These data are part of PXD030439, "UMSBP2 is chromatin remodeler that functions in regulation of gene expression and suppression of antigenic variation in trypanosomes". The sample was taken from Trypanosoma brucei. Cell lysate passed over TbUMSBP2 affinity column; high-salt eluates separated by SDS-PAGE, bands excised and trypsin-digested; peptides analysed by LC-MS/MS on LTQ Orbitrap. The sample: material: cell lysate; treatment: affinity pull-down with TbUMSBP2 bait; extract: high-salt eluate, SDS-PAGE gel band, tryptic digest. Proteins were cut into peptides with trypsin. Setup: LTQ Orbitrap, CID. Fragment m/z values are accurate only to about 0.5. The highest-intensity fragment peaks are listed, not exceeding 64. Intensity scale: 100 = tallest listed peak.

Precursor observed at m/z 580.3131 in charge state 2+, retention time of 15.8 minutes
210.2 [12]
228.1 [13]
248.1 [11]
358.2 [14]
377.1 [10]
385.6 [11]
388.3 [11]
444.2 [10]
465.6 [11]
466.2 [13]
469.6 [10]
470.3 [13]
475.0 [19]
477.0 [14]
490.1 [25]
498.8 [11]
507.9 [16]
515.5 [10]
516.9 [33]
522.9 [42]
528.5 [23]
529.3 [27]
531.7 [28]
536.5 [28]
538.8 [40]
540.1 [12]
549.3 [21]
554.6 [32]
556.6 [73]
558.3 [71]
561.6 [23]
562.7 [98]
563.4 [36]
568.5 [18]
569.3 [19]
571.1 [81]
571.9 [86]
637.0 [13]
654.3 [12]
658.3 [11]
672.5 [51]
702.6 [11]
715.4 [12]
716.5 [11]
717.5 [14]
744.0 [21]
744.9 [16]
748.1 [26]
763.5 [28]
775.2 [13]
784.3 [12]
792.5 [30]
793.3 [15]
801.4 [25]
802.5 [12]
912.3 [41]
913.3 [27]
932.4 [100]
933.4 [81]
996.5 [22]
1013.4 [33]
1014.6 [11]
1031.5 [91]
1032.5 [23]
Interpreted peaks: y2+ +TK 248.1; y5+ +PNV 558.3; y6+ +N 672.5; y7+ +E 801.4; y8+ +M 932.4; y9+ +V 1031.5; b2+ +KV 228.1; b8+ 912.3; b9+ +T 1013.4; y4-NH3+ 444.2; y6-H2O+ 654.3; b2-H2O+ 210.2; b9-NH3+ 996.5; precursor-H2O++ 571.1; y7+ M+1 802.5; b8+ M+1 913.3; y9+ M+1 1032.5
Match: KVMENPNVTK (0.99)
PTMs: none | Elemental formula: C49H86N14O16S | Calculated mass: 1158.6067 Da | Mass error: +4.3 ppm | Precursor neutral mass: 1158.612 Da